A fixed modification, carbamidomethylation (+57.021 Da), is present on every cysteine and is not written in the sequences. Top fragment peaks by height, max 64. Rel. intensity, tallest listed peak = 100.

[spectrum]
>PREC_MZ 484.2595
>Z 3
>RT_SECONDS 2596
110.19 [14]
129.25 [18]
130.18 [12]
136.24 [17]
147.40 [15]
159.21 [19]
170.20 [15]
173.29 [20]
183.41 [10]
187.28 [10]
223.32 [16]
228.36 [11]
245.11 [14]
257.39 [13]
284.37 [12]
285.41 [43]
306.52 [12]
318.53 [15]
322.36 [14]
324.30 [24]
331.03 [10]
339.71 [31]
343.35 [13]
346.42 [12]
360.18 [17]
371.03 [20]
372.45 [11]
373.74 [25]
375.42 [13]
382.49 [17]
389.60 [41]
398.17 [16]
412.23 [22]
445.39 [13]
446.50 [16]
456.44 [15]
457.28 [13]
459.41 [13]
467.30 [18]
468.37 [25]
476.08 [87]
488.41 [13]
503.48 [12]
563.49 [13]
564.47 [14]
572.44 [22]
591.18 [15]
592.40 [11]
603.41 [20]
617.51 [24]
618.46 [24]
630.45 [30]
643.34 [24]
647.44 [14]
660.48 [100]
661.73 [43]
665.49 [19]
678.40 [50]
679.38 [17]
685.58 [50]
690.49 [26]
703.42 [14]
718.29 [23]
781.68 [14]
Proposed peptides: no peptide assigned

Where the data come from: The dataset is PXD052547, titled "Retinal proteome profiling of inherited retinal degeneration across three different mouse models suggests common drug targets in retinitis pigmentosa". The sample comes from Mus musculus. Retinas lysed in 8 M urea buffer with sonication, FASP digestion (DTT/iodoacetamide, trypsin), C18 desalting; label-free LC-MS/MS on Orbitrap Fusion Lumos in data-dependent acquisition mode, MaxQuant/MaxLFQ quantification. Experimental condition: material: retina; genotype: RhoP23H/WT heterozygous; health: retinitis pigmentosa model (autosomal dominant). Enzyme: trypsin. How were the spectra acquired? On Orbitrap Fusion Lumos, using HCD. Expect fragment mass errors of up to 0.5 m/z.